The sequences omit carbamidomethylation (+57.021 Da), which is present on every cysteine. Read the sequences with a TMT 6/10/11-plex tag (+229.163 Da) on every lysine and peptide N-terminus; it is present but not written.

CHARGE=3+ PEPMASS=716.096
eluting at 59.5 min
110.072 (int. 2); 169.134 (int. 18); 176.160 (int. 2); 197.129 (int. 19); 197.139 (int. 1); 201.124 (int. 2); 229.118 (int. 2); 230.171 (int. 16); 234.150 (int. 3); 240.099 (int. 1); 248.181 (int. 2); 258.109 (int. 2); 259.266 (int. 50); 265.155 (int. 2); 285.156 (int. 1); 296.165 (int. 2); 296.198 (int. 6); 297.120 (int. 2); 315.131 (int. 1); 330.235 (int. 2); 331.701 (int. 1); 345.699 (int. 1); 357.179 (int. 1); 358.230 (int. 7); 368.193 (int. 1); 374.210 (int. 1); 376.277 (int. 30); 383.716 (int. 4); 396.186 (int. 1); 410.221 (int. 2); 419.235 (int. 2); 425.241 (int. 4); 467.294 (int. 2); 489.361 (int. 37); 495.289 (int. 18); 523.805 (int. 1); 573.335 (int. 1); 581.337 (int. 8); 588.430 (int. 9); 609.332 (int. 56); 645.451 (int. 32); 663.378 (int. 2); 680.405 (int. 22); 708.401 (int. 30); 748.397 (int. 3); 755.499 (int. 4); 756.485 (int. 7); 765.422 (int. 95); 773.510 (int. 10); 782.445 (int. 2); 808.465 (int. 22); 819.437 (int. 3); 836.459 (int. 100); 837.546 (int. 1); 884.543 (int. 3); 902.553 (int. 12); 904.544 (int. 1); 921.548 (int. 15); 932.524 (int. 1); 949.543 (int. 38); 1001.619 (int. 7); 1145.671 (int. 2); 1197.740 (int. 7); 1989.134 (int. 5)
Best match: QHNVGAIPVVEQGVLK
Reliability: firm
Other contenders: none in contention
Calculated monoisotopic mass: 2145.2676 Da; Share of listed intensity explained: 89%; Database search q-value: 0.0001; Precursor neutral mass: 2145.266 Da; Order taken from the database: none
Annotated peaks:
m/z 376.277: y1+
m/z 489.361: y2+
m/z 588.430: y3+
m/z 645.451: y4+
m/z 773.510: y5+
m/z 902.553: y6+
m/z 1001.619: y7+
m/z 1197.740: y9+
m/z 358.230: b1+
m/z 495.289: b2+
m/z 609.332: b3+
m/z 708.401: b4+
m/z 765.422: b5+
m/z 836.459: b6+
m/z 949.543: b7+
m/z 523.805: b8++
m/z 1145.671: b9+
m/z 573.335: b9++
m/z 756.485: y5-NH3+
m/z 884.543: y6-H2O+
m/z 296.165: b3-H2O++
m/z 345.699: b4-H2O++
m/z 748.397: b5-NH3+
m/z 374.210: b5-H2O++
m/z 819.437: b6-NH3+
m/z 410.221: b6-NH3++
m/z 932.524: b7-NH3+
m/z 330.235: a1+
m/z 467.294: a2+
m/z 581.337: a3+
m/z 680.405: a4+
m/z 808.465: a6+
m/z 921.548: a7+
m/z 169.134: int PV-CO
m/z 197.129: int PV
m/z 201.124: int VE-CO
m/z 229.118: int VE
m/z 240.099: int EQ-H2O
m/z 258.109: int EQ
m/z 285.156: int QGV
m/z 296.198: int PVV
m/z 297.120: int EQG-H2O
m/z 315.131: int EQG
m/z 357.179: int VEQ
m/z 425.241: int PVVE
m/z 110.072: imm. H
m/z 230.171: intact tag

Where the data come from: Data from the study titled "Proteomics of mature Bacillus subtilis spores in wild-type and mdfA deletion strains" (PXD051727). Organism(s): Bacillus subtilis PY79. Conditions of this sample: strain: PY79; material: mature spores; extract: high pH reversed-phase peptide fraction; fraction: 5. Enzyme used for proteolysis: trypsin. Note that the instrument was Orbitrap Fusion.